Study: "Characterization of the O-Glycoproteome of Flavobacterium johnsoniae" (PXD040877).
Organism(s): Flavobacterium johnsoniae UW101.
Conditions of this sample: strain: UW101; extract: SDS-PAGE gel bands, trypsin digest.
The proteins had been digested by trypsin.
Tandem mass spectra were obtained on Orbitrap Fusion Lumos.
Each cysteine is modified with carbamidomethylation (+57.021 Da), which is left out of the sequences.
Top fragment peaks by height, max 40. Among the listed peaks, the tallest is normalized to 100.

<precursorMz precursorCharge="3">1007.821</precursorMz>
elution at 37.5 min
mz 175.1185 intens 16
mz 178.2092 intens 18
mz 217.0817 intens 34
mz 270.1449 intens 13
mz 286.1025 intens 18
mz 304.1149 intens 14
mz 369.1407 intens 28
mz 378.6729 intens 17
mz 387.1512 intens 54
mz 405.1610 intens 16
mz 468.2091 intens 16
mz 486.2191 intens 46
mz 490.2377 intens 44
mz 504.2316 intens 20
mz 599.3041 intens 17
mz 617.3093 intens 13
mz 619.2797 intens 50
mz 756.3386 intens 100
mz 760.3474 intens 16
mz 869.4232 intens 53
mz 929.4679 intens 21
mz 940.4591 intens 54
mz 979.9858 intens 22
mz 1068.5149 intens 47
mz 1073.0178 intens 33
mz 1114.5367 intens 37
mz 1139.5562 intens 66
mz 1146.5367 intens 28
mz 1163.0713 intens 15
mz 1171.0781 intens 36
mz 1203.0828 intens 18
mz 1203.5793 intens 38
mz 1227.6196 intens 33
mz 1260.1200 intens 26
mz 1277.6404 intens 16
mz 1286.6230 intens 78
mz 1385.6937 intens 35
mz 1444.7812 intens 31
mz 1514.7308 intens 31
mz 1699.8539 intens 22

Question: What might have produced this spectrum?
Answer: TDSTVLLM[+15.9949]GETGTGKEVFAQAIHENSNR - very strong

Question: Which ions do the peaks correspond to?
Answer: y1 (175.12), y4 (490.24), y5 (619.28), y6 (756.34), y6^2 (378.67), y7 (869.42), y8 (940.46), y9 (1068.51), y10 (1139.56), y11 (1286.62), y12 (1385.69), y13 (1514.73), y15 (1699.85), y17^2 (929.47), y18^2 (979.99), y20^2 (1073.02), y21^2 (1146.54), y22^2 (1203.08), b2 (217.08), b3 (304.11), b4 (405.16), b5 (504.23), b6 (617.31), y21-CH4SO^2 (1114.54), y22-CH4SO^2 (1171.08), b3-H2O (286.10), b4-H2O (387.15), b5-H2O (486.22), b6-H2O (599.30), y22^2 M+1 (1203.58)